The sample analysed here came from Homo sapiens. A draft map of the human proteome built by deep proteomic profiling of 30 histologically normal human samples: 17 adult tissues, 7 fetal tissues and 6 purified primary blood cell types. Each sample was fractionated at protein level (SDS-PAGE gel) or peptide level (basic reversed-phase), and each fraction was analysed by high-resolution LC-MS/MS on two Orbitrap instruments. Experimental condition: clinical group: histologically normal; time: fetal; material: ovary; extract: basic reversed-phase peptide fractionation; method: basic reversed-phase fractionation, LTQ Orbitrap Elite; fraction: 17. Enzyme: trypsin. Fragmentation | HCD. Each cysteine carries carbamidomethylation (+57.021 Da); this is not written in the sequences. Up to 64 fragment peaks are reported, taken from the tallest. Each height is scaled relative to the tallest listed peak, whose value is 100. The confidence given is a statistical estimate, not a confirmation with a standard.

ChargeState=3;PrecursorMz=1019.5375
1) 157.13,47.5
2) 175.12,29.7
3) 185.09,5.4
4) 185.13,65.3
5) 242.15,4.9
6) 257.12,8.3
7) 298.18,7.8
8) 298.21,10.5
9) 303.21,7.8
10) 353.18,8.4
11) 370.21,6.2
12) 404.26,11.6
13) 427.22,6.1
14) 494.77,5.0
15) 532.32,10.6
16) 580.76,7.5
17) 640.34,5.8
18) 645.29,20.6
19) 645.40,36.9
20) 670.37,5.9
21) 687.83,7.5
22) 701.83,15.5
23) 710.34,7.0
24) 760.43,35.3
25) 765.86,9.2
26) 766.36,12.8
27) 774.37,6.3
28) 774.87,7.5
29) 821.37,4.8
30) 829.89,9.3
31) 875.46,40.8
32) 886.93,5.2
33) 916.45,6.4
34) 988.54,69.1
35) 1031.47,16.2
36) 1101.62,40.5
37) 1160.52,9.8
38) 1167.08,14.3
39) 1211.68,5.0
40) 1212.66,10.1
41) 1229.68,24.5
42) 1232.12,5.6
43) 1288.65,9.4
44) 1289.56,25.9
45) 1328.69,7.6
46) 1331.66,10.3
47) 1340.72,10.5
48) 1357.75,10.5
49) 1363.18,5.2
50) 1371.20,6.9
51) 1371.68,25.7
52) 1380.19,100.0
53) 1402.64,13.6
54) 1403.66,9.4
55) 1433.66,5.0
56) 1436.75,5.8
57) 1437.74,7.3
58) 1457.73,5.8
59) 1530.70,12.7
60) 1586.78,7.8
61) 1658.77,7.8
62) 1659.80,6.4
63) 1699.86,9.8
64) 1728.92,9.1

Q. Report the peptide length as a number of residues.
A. 26 amino acid residues.

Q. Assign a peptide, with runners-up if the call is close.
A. ALIPSLEGRFEDEELQQILDDIQTKR
P(correct): 0.99

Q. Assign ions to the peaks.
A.
157.13 → a2
175.12 → y1
185.09 → int PS
185.13 → b2
242.15 → int LQ
257.12 → int QQ
298.18 → int IPS
298.21 → b3
303.21 → y2
370.21 → int LQQ
404.26 → y3
427.22 → int PSLE
494.77 → y8++
532.32 → y4
640.34 → int PSLEGR
645.40 → y5
670.37 → y11-H2O++
760.43 → y6
875.46 → y7
988.54 → y8
1101.62 → y9
1167.08 → y19++
1211.68 → y10-H2O
1212.66 → y10-NH3
1229.68 → y10
1328.69 → b12
1331.66 → y22++
1340.72 → y11-NH3
1357.75 → y11
1371.20 → y23-H2O++
1371.68 → y23-NH3++
1380.19 → y23++
1436.75 → y24++
1457.73 → b13
1586.78 → b14
1699.86 → b15
1728.92 → y14

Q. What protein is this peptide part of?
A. DNA-directed RNA polymerase II subunit RPB4 (POLR2D, O15514), residues 113 to 138.